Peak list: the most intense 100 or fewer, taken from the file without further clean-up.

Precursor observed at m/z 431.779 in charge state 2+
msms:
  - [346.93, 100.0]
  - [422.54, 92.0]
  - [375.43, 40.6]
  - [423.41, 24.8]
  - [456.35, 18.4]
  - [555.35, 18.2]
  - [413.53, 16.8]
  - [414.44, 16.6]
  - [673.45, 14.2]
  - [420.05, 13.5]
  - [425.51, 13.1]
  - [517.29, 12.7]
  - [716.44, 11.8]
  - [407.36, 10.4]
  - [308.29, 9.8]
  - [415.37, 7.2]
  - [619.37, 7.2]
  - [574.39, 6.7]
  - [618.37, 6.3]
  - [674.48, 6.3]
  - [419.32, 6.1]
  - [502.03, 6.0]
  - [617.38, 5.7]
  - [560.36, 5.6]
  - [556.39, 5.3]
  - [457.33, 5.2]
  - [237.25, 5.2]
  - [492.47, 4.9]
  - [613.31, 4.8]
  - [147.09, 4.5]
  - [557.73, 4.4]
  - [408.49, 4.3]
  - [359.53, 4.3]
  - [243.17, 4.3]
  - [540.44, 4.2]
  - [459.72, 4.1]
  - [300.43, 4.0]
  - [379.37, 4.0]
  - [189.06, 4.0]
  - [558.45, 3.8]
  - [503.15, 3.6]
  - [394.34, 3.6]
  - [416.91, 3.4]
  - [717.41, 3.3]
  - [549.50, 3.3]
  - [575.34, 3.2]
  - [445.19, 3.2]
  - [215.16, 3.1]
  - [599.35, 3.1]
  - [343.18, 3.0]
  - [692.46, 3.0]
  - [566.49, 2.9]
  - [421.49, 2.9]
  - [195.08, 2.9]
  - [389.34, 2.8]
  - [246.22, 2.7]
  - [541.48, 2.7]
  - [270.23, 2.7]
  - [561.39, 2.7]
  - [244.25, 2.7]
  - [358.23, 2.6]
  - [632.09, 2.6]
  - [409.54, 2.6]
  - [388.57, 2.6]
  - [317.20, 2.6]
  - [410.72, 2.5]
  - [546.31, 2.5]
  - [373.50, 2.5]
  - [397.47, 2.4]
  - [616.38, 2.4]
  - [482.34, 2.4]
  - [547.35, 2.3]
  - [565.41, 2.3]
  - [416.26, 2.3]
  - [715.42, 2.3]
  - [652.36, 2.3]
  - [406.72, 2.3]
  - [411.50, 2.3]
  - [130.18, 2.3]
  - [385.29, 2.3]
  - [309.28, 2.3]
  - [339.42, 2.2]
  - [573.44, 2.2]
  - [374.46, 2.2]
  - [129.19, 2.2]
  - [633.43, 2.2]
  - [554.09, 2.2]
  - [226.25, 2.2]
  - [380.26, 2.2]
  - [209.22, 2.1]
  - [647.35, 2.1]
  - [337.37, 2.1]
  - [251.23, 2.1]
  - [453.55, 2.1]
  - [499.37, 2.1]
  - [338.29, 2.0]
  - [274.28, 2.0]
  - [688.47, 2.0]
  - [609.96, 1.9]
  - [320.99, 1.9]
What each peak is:
| m/z | ion |
|---|---|
| 147.09 | y_1 |
| 246.22 | y_2 |
| 308.29 | b_3 |
| 346.93 | y_6²⁺ |
| 375.43 | y_7²⁺ |
| 407.36 | b_4 |
| 422.54 | p-H2O²⁺ |
| 456.35 | y_4 |
| 457.33 | y_4 13C |
| 555.35 | y_5 |
| 556.39 | y_5 13C |
| 599.35 | b_6-H2O |
| 617.38 | b_6 |
| 692.46 | y_6 |
| 716.44 | b_7 |
| 717.41 | b_7 13C |
Candidates:
  LGHVPIVK (prob. 0.99)
Chemical formula: C41H71N11O9
Bond coverage: 6 of 7
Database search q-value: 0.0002
Neutral mass: 861.543 Da
Residues the ladder does not order: P5-I6

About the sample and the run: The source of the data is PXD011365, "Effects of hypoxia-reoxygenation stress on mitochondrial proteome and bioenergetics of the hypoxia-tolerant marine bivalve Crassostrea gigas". Source species: Magallana gigas. The sample: material: gill mitochondria; extract: phosphoprotein-enriched mitochondrial proteins. Digestion: trypsin. Fragment tolerance: 0.5 m/z.